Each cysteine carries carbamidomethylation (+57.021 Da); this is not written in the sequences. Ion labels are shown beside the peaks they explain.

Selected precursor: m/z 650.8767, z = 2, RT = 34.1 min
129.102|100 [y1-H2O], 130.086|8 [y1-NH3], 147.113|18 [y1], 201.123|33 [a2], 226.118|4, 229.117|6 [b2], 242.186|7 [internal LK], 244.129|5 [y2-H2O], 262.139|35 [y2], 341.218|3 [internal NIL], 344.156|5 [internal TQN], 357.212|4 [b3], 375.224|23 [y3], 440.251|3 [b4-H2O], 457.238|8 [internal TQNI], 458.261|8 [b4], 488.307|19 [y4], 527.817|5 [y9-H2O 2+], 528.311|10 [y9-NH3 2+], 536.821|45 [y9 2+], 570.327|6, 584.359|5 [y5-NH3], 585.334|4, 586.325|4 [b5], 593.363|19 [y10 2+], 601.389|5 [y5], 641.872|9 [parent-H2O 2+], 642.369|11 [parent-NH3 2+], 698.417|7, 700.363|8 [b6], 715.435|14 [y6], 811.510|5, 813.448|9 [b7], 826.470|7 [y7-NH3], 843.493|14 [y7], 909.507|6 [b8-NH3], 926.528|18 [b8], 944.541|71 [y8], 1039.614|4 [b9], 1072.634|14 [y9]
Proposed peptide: DLKTQNILLDK
Chance of being right: 0.99
PTMs: none
Molecular formula: C57H101N15O19
Calculated mass: 1299.7398 Da
Backbone bonds with an ion: 10 of 10
Measured neutral mass: 1299.739 Da

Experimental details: Ions fragmented via HCD. The peptides are synthetic standards.